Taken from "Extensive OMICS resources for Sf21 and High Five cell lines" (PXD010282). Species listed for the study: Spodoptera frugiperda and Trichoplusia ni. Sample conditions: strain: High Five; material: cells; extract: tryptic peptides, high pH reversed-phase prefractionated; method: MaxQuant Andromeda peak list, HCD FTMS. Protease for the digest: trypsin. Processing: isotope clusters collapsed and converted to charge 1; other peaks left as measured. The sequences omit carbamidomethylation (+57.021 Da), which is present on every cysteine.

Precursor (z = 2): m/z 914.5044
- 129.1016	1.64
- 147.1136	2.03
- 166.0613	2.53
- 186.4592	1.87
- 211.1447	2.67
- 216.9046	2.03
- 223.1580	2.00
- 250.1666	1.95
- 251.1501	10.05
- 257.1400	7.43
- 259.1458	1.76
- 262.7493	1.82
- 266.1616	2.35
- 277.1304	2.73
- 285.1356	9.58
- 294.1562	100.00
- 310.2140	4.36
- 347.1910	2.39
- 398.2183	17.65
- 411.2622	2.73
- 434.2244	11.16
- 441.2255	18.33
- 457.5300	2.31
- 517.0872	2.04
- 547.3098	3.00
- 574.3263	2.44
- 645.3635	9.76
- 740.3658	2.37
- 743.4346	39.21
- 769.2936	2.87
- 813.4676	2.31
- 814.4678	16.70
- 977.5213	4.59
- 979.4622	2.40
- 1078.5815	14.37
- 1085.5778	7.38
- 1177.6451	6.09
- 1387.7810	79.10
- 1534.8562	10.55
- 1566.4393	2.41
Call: [Carbamyl]-IHFPLVTYAPVISAEK
Assignment confidence: probable, 85%
Other possibilities: none found
Mods: carbamylation on the N-terminus; Intensity explained: 85%; Bonds covered: 11 of 15; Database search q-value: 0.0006; Order not fixed by the main ion series: I1-H2, P4-L5, P10-V11, A14-E15
Fragment assignments:
129.10 → a1
147.11 → y1
211.14 → int(PL)
257.14 → int(HF-CO)
266.16 → a2
285.14 → int(HF)
294.16 → b2
310.21 → int(PLV)
347.19 → y3
411.26 → int(PLVT)
434.22 → y4
441.23 → b3
547.31 → y5
574.33 → int(PLVTY)
645.36 → int(PLVTYA)
743.43 → y7
814.47 → y8
977.52 → y9
1078.58 → y10
1085.58 → b9
1177.65 → y11
1387.78 → y13
1534.86 → y14